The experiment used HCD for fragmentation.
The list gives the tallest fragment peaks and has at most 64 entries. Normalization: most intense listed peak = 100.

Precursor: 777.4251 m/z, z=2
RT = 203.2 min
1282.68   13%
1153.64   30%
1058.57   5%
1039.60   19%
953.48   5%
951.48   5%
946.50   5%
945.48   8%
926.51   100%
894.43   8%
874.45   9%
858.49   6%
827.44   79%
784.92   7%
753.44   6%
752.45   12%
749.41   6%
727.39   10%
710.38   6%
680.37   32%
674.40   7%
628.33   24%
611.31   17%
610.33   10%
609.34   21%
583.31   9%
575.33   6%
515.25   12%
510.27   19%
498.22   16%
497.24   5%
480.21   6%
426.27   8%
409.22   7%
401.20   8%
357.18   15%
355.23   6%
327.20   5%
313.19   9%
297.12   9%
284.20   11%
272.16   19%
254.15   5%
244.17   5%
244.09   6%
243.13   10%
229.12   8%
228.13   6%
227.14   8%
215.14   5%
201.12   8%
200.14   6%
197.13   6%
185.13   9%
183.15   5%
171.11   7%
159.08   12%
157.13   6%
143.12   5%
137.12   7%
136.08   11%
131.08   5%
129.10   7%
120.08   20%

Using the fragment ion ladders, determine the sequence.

Neutral precursor mass: 1552.836 Da, from m/z 777.4251 at charge 2+.

y ladder as read from the C-terminus, with water plus a proton (19.018) as the base:
y(n) 409.22: +390.20 = a gap that this step does not resolve
y(n) 510.27: +101.05 = T
y(n) 609.34: +99.07 = V
y(n) 680.37: +71.03 = A
y(n) 827.44: +147.07 = F
y(n) 926.51: +99.07 = V
y(n) 1039.60: +113.09 = L/I
y(n) 1153.64: +114.04 = N
y(n) 1282.68: +129.04 = E
Intact peptide (MH+) less the final y ion: 271.16 = a gap that this step does not resolve

Starting from a proton (1.007), the b series reads from the N-terminus:
b2 159.08: +158.07 = maybe A + S, or G + T; order not shown
b3 272.16: +113.08 = L/I
b4 401.20: +129.04 = E
b5 515.25: +114.05 = N
b6 628.33: +113.08 = L/I
b7 727.39: +99.06 = V

Partial sequence: [158.07 Da]LENLVFAVT[390.20 Da]. Any L could be I.

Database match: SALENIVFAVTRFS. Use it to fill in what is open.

Gap 158.07 -> SA (158.069)
Gap 390.20 -> RFS (390.202)
Peptide mass: 1552.825 Da (calculated).

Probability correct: 99%
Peak labels: imm. F (120.08), a2 (131.08), internal-AV-CO (143.12), internal-AL-CO (157.13), b2 (159.08), internal-AV (171.11), internal-AL (185.13), internal-NI-CO (200.14), internal-VT (201.12), internal-LE-CO (215.14), internal-NI (228.13), internal-LE (243.13), internal-EN (244.09), a3 (244.17), b3-H2O (254.15), b3 (272.16), internal-NIV (327.20), internal-LEN (357.18), b4 (401.20), y3 (409.22), b5-H2O (497.24), b5-NH3 (498.22), y4 (510.27), b5 (515.25), y5 (609.34), b6-NH3 (611.31), b6 (628.33), y6 (680.37), b7 (727.39), y7 (827.44), y8 (926.51), y9 (1039.60), y10 (1153.64), y11 (1282.68)